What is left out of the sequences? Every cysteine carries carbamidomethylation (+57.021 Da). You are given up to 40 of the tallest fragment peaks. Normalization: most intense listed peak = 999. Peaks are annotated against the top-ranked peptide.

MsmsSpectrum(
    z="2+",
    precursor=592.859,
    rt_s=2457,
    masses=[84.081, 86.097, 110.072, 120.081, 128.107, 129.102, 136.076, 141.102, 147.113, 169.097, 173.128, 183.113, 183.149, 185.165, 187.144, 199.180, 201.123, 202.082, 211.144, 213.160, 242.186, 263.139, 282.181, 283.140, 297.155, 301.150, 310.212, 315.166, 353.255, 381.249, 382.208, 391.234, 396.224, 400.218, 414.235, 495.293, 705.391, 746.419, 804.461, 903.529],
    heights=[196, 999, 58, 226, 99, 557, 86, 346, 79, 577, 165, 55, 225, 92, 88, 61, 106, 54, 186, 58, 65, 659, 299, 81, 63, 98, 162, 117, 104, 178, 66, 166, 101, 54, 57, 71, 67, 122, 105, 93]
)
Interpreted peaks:
84.081,imm(K-NH3)
86.097,imm(L/I)
120.081,imm(F)
141.102,a2
169.097,b2
173.128,int SI-CO
183.113,int SI-H2O
183.149,int PI-CO
185.165,int IV-CO
201.123,int SI
202.082,int NS
211.144,int PI
213.160,int IV
242.186,int IK
263.139,y2
282.181,b3
283.140,int VNS-H2O
297.155,int NSI-H2O
301.150,int VNS
310.212,int PIV
315.166,int NSI
353.255,a4
381.249,b4
391.234,y3
400.218,int VVNS
414.235,int VNSI
705.391,y6
804.461,y7
903.529,y8
Interpretation: APIVVNSIKPF [99%]
Mods: none | Molecular formula: C57H93N13O14 | Backbone bonds with an ion: 6 of 10 | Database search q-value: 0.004 | Protein match: Isocitrate dehydrogenase [NADP] (Cthe_0285, A3DC45) | Location: 110-120 | Protein's organism: Acetivibrio thermocellus | Neutral mass: 1183.703 Da | Peptide ends: one end was not made by the enzyme

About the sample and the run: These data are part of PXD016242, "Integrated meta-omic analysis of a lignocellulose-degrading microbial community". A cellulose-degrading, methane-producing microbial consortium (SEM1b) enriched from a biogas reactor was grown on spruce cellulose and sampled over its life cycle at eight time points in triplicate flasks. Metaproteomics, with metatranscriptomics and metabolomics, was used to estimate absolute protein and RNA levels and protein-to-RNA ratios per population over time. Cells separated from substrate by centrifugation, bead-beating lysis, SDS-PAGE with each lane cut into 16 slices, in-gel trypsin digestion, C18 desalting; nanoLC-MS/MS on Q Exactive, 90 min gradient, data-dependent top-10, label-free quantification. Proteins were proteolysed with trypsin. Note that the data were acquired on Q Exactive with HCD fragmentation.